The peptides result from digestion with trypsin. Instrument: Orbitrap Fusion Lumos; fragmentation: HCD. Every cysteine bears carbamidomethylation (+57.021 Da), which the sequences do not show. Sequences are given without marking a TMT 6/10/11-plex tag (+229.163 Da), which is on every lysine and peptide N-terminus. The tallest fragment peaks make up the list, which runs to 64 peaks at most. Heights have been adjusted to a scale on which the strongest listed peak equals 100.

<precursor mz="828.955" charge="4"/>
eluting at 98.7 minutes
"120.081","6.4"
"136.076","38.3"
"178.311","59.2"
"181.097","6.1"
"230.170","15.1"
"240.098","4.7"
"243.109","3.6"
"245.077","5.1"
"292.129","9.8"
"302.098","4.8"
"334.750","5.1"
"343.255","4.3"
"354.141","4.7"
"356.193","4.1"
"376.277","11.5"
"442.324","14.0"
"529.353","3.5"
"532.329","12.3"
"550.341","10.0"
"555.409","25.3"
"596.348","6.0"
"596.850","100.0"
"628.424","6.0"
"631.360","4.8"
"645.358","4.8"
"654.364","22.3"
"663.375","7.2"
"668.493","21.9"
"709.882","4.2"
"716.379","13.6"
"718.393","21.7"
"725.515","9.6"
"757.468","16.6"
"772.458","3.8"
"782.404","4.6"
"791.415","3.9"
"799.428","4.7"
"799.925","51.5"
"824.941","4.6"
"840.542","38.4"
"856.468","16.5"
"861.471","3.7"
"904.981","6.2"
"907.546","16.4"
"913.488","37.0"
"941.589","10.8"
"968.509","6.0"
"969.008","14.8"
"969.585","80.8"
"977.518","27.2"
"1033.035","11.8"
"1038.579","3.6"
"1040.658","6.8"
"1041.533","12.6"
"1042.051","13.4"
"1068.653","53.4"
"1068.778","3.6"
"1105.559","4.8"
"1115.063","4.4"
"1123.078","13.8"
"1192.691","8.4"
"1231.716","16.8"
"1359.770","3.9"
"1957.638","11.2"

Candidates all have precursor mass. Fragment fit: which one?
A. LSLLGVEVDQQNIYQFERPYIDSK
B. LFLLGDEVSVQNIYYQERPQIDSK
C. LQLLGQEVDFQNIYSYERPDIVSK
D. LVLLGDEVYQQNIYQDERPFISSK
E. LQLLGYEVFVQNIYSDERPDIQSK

D: LVLLGDEVYQQNIYQDERPFISSK.

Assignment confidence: high, 99%
Marked peaks:
120.081  imm F
136.076  imm Y
230.170  intact tag
243.109  int. QN
245.077  int. DE
292.129  int. YQ
302.098  int. GDE
343.255  b1
356.193  int. QNI
376.277  y1
442.324  b2
532.329  y7^2
550.341  y3
555.409  b3
596.850  y8^2
645.358  y9-H2O^2
654.364  y9^2
668.493  b4
709.882  y10-NH3^2
718.393  y10^2
725.515  b5
791.415  y11-NH3^2
799.925  y11^2
840.542  b6
856.468  y12^2
904.981  y13-NH3^2
907.546  y6
913.488  y13^2
941.589  a7
968.509  y14-H2O^2
969.008  y14-NH3^2
969.585  b7
977.518  y14^2
1033.035  y15-NH3^2
1040.658  a8
1068.653  b8
1123.078  y16^2
1192.691  y8
1231.716  b9
1359.770  b10